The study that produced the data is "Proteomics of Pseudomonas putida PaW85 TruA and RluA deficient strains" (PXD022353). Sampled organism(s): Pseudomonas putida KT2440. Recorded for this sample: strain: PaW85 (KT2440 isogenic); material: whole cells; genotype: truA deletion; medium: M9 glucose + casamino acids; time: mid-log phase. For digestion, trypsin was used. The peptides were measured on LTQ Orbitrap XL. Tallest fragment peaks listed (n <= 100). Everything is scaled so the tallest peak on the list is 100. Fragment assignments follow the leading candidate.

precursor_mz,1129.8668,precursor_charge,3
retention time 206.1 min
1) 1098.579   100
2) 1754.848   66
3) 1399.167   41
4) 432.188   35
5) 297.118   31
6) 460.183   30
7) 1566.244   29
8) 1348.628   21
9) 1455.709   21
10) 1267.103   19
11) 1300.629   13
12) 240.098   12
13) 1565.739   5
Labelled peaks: 240.098 is b2-H2O+ | 297.118 is b3-H2O+ | 460.183 is b4-H2O+ | 1098.579 is y9+ | 1267.103 is y22++ | 1300.629 is y11+ | 1348.628 is y23++ | 1399.167 is y24++ | 1455.709 is y25++ | 1565.739 is y27++ | 1754.848 is y15+
Candidate sequences:
#1 EQGYLTYAEVNDHLPEDISDPEQVEDIIR [probable, 90%]
PTMs: none
Intensity explained: 85%
Bonds covered: 8 of 28
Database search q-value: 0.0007
Source protein: RNA polymerase sigma factor RpoD (rpoD, P52327)
Protein positions: 20-48
Precursor neutral mass: 3386.579 Da
Residues whose order the peaks leave open: E1-Q2, G3-Y4, A8-L14, P15-I18, S19-D20, P21-R29